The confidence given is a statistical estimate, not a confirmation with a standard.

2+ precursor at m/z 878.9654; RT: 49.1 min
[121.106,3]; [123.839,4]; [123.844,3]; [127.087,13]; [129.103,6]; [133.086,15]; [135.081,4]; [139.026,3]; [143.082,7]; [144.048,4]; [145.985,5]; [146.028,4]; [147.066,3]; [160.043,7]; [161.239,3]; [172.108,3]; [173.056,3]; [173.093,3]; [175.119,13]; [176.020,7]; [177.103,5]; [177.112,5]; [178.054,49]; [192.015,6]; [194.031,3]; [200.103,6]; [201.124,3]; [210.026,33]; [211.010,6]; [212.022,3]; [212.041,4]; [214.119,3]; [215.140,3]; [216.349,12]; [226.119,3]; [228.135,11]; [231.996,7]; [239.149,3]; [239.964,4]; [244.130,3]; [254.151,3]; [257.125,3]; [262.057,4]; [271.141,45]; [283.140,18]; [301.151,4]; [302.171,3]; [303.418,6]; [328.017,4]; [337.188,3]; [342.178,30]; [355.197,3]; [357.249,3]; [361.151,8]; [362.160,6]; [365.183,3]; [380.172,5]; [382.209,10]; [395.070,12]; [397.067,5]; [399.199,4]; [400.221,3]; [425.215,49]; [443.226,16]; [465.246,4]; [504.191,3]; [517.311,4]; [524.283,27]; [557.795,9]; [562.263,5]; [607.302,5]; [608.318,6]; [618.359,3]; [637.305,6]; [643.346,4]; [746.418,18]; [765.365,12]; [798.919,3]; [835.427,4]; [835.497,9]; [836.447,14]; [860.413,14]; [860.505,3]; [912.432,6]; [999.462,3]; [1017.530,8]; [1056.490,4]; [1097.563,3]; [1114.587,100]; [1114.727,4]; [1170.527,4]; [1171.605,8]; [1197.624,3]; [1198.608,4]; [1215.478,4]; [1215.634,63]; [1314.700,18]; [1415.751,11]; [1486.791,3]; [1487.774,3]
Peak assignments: 175.119 = y1, 517.311 = y4, 618.359 = y5, 746.418 = y6, 1017.530 = y9, 1114.587 = y10, 557.795 = y10(2+), 1215.634 = y11, 608.318 = y11(2+), 1314.700 = y12, 1415.751 = y13, 1486.791 = y14, 143.082 = b1, 271.141 = b2, 342.178 = b3, 443.226 = b4, 643.346 = b6, 1097.563 = y10-NH3, 1197.624 = y11-H2O, 1198.608 = y11-NH3, 798.919 = y15-H2O(2+), 425.215 = b4-H2O, 524.283 = b5-H2O, 172.108 = QA-CO internal, 173.093 = AT internal, 200.103 = QA internal, 201.124 = TV internal, 254.151 = PGV internal, 283.140 = QAT-H2O internal, 301.151 = QAT internal, 302.171 = TVT internal, 355.197 = VTPG internal, 400.221 = QATV internal
Likeliest peptide: [+43.0058]-VQATVTPGVDQTTQLR
How sure: very likely
Mods: carbamylation on the N-terminus | Calculated mass: 1755.9115 Da | Bond coverage: 11 of 15 | From protein: Uncharacterized protein (NITINOP_3201, A0A0S4KXT7) | Protein positions: 90-105 | Protein's organism: Candidatus Nitrospira | Observed mass: 1755.916 Da

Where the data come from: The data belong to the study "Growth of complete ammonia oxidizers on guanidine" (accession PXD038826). This one is from Candidatus Nitrospira inopinata. Digestion of the proteins employed trypsin. Fragmentation: HCD; instrument: Q Exactive HF.